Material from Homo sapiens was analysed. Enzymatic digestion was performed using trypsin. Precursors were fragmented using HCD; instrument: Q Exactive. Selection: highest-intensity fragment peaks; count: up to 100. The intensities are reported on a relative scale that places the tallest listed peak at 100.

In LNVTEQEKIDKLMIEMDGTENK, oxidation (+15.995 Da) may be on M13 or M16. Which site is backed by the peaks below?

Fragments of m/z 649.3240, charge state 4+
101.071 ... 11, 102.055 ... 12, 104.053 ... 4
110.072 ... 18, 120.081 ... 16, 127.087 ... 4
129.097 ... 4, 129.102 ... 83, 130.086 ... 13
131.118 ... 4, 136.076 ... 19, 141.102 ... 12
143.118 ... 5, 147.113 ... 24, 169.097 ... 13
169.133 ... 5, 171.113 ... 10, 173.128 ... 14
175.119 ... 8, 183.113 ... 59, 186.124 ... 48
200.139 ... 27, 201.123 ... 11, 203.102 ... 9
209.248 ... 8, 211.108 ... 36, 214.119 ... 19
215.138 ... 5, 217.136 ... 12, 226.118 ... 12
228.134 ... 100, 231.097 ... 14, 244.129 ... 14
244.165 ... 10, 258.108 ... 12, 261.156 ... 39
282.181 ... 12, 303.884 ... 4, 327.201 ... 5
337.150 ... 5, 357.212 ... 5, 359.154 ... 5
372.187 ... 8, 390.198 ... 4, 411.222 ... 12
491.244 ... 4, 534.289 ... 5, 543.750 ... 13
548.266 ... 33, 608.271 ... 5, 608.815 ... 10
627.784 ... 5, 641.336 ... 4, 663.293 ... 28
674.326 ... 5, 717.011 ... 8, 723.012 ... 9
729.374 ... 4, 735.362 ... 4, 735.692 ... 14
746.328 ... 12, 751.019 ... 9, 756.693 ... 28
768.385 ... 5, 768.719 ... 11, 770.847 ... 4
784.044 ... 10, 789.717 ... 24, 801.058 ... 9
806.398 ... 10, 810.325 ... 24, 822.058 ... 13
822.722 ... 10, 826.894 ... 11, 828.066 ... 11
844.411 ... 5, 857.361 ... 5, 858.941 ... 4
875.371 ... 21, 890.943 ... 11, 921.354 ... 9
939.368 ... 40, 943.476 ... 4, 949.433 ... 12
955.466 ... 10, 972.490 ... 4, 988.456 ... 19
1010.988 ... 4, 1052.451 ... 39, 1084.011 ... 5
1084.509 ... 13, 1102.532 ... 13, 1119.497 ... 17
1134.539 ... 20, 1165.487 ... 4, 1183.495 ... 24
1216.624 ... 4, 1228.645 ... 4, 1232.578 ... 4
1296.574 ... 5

M16 carries the modification: LNVTEQEKIDKLMIEM[Oxidation]DGTENK. Modification at M16 explains y7 at 810.325, y8 at 939.368 and y9 at 1052.451; modification at M13 does not.

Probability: 99%
Annotated peaks: 101.07 Imm-Q | 102.06 Imm-E | 104.05 Imm-M | 129.10 y1-18 | 130.09 y1-17 | 147.11 y1 | 173.13 int VT-28 | 183.11 int VT-18 | 186.12 int NV-28 | 200.14 a2 | 201.12 int VT | 203.10 int TE-28 | 211.11 b2-17 | 214.12 int NV | 228.13 b2 | 231.10 int TE | 244.13 y2-17 | 258.11 int EQ | 261.16 y2 | 327.20 b3 | 357.21 int KID | 359.15 int TEQ | 372.19 y3-18 | 390.20 y3 | 411.22 b4-17 | 491.24 y4 | 548.27 y5 | 641.34 b11-17^2+ | 663.29 y6 | 723.01 y18^3+ | 735.69 b19^3+ | 746.33 y7-64 | 756.69 y19^3+ | 789.72 y20^3+ | 810.33 y7 | 826.89 y14^2+ | 858.94 y15-64^2+ | 875.37 y8-64 | 890.94 y15^2+ | 921.35 y8-18 | 939.37 y8 | 955.47 y16^2+ | 988.46 y9-64 | 1010.99 y17-17^2+ | 1052.45 y9 | 1084.01 y18^2+ | 1084.51 y18^2+ isotope | 1102.53 y19-64^2+ | 1119.50 y10-64 | 1134.54 y19^2+ | 1165.49 y10-18 | 1183.50 y10 | 1232.58 y21-17^2+ | 1296.57 y11